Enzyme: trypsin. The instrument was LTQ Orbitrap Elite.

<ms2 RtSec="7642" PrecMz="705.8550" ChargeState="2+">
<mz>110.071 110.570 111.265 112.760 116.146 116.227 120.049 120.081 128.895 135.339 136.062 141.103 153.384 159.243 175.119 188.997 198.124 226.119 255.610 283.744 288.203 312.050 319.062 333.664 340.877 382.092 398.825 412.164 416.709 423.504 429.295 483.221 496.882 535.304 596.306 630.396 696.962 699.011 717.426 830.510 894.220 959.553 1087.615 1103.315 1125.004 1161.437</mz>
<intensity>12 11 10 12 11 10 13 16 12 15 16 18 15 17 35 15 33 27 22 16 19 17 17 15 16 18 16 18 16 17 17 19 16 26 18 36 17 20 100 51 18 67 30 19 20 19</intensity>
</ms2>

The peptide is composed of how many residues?
Residue count: 12.

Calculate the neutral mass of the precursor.
By the relation M = (m/z − 1.00728) × 2, M is 1409.695 Da.

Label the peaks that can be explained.
717.426 = y6, 959.553 = y8, 830.510 = y7, 630.396 = y5, 175.119 = y1, 1087.615 = y9, 226.119 = b3-H3PO4, 535.304 = y9-H2O++, 288.203 = y2, 483.221 = b5-H3PO4, 596.306 = b6-H3PO4

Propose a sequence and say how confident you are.
GS(ph)VQELSTIQIR
Probability: 0.99

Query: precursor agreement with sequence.
That is an error of +2.8 ppm, since the calculated m/z is 705.8531.